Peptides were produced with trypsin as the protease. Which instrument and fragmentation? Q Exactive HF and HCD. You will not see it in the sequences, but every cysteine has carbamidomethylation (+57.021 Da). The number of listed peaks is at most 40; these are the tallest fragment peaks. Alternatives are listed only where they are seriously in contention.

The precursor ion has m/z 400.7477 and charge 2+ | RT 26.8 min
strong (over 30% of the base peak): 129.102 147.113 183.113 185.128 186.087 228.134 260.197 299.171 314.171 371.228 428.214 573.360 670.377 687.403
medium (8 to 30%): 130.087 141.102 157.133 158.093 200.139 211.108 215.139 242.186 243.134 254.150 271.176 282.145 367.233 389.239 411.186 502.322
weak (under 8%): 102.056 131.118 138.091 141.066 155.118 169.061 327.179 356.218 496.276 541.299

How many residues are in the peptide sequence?
7 residues in total.

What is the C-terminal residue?
K, that is, lysine.

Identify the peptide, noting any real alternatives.
INALELK
Confidence: near certain

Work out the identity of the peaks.
m/z 687.403: y6
m/z 260.197: y2
m/z 573.360: y5
m/z 147.113: y1
m/z 299.171: b3
m/z 670.377: y6-NH3
m/z 228.134: b2
m/z 371.228: y3-H2O
m/z 129.102: y1-H2O
m/z 314.171: int(ALE)
m/z 186.087: int(NA)
m/z 428.214: int(NALE)
m/z 185.128: int(AL)
m/z 389.239: y3
m/z 211.108: b2-NH3
m/z 130.087: y1-NH3
m/z 243.134: int(LE)
m/z 502.322: y4
m/z 282.145: b3-NH3
m/z 157.133: int(AL-CO)
m/z 200.139: a2
m/z 271.176: a3
m/z 158.093: int(NA-CO)
m/z 242.186: y2-H2O
m/z 215.139: int(LE-CO)
m/z 541.299: b5
m/z 356.218: int(LEL)
m/z 102.056: immonium E